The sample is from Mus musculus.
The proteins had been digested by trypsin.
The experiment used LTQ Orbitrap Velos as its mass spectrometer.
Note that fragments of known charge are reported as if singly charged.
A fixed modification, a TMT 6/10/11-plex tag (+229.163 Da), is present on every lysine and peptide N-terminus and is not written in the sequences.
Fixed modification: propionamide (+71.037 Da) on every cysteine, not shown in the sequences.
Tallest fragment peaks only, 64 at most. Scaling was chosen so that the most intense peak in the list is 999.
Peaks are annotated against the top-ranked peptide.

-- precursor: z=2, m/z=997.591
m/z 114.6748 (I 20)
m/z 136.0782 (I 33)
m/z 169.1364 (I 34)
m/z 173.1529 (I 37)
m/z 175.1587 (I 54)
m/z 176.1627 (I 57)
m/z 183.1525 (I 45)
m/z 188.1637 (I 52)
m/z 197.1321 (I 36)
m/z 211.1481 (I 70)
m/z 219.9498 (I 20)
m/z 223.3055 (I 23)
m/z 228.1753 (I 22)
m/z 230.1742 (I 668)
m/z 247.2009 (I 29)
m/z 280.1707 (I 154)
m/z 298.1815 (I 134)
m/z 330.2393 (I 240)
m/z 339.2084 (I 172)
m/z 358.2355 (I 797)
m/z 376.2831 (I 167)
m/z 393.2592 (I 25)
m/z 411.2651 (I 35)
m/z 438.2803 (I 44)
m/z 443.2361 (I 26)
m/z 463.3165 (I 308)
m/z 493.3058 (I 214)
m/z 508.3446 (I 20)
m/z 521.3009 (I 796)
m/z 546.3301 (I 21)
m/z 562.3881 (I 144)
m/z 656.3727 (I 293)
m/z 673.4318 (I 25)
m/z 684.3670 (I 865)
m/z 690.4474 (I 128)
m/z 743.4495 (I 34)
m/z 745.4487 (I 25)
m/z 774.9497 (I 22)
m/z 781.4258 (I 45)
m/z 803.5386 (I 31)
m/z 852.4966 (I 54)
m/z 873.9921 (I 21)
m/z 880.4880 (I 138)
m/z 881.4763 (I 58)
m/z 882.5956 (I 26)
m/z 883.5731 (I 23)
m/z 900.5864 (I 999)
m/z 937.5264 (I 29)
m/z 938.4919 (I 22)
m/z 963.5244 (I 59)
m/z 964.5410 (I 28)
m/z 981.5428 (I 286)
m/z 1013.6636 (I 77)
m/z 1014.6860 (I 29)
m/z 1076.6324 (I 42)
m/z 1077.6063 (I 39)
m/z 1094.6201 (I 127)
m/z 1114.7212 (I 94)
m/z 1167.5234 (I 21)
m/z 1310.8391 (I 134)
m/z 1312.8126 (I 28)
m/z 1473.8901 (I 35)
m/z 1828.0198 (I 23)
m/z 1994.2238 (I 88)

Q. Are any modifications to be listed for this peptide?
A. None.

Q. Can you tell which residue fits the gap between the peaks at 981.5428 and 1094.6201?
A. Gap 113.0773: leucine or isoleucine (L/I), residue mass 113.0841.

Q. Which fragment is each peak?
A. 376.2831 [y(1)]; 463.3165 [y(2)]; 562.3881 [y(3)]; 690.4474 [y(4)]; 803.5386 [y(5)]; 900.5864 [y(6)]; 1013.6636 [y(7)]; 1114.7212 [y(8)]; 1310.8391 [y(10)]; 358.2355 [b(1)]; 521.3009 [b(2)]; 684.3670 [b(3)]; 781.4258 [b(4)]; 880.4880 [b(5)]; 981.5428 [b(6)]; 1094.6201 [b(7)]; 963.5244 [b(6)-H2O]; 1077.6063 [b(7)-NH3]; 330.2393 [a(1)]; 493.3058 [a(2)]; 656.3727 [a(3)]; 852.4966 [a(5)]; 169.1364 [int(PV-CO)]; 183.1525 [int(IP-CO)]; 197.1321 [int(PV)]; 211.1481 [int(IP)]; 280.1707 [int(PVT-H2O)]; 298.1815 [int(PVT)]; 339.2084 [int(PLQ)]; 411.2651 [int(PVTI)]; 438.2803 [int(PLQV)]; 136.0782 [immonium Y]; 230.1742 [cleaved tag]

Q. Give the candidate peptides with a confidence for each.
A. {"QYYPVTIPLQVSK": "99%"}